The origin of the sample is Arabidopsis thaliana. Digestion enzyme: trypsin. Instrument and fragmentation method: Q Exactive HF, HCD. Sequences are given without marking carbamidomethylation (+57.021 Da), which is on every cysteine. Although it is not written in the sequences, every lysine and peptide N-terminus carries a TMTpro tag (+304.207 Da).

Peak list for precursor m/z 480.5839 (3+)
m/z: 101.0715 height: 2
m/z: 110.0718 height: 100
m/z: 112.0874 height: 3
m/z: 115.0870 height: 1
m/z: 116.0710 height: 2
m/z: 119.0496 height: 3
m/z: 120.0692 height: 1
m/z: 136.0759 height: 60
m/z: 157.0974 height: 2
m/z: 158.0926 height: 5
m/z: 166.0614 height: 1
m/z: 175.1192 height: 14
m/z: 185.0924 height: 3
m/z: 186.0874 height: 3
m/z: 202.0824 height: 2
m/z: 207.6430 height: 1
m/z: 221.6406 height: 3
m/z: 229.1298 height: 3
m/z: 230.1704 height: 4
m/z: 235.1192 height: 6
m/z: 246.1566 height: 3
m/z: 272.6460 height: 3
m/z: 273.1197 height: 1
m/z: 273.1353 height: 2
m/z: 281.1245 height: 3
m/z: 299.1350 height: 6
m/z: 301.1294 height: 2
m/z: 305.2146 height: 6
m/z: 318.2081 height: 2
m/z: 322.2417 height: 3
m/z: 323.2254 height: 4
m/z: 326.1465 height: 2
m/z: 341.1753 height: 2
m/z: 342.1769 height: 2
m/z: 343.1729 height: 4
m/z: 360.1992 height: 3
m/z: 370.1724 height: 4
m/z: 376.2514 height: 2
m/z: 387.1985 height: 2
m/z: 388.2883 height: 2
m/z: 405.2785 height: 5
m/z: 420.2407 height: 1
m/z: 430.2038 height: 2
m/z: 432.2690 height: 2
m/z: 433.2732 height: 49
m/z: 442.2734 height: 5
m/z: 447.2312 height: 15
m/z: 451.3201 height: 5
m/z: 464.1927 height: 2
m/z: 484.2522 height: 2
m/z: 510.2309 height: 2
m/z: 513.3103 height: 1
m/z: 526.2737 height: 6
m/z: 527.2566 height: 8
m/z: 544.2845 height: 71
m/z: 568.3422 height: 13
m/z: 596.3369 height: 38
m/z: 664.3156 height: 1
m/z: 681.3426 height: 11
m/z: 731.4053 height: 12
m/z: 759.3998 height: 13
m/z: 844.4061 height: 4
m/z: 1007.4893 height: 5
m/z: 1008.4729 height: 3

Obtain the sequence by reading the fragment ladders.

The precursor, m/z 480.5839 with charge state 3+, has neutral mass 1438.730 Da.

y series | from C-terminus | start H2O + H+ (19.018):
y1 175.1192: +156.1014 = R
y2 246.1566: +71.0374 = A
y3 360.1992: +114.0426 = N
y4 447.2312: +87.0320 = S
y5 544.2845: +97.0533 = P
y6 681.3426: +137.0581 = H
y7 844.4061: +163.0635 = Y
MH+ minus the last y ion: 595.33 = possibly Q + Y, after taking off the terminal +304.21

b ladder, starting at 1.007 for a proton, read from the N-terminus:
b1 433.2732: +432.2659 = Q with the terminal +304.21
b2 596.3369: +163.0637 = Y
b3 759.3998: +163.0629 = Y

Record: peptide QYYHPSNAR, matched; mass 1438.728 Da, calculated.

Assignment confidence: very high
Labelled peaks: imm. H = 110.0718; y5 = 544.2845; imm. Y = 136.0759; b1 = 433.2732; b2 = 596.3369; y4 = 447.2312; y1 = 175.1192; a2 = 568.3422; b3 = 759.3998; a3 = 731.4053; y6 = 681.3426; y5-NH3 = 527.2566; internal PSN = 299.1350; intact tag = 305.2146; internal HP = 235.1192; y5-H2O = 526.2737; a1 = 405.2785; y1-NH3 = 158.0926; y7 = 844.4061; internal PSNA = 370.1724; y3-NH3 = 343.1729; y5^2 = 272.6460; y3 = 360.1992; internal NA = 186.0874; imm. R-NH3 = 112.0874; y2-NH3 = 229.1298; internal PSN-H2O = 281.1245; internal PS = 185.0924; y2 = 246.1566; internal PS-CO = 157.0974; internal SN = 202.0824; y4-NH3 = 430.2038; internal YH-CO = 273.1353; imm. Q = 101.0715; internal YYH = 464.1927; internal YH = 301.1294; y6^2 = 341.1753; internal SNA = 273.1197; y6-NH3 = 664.3156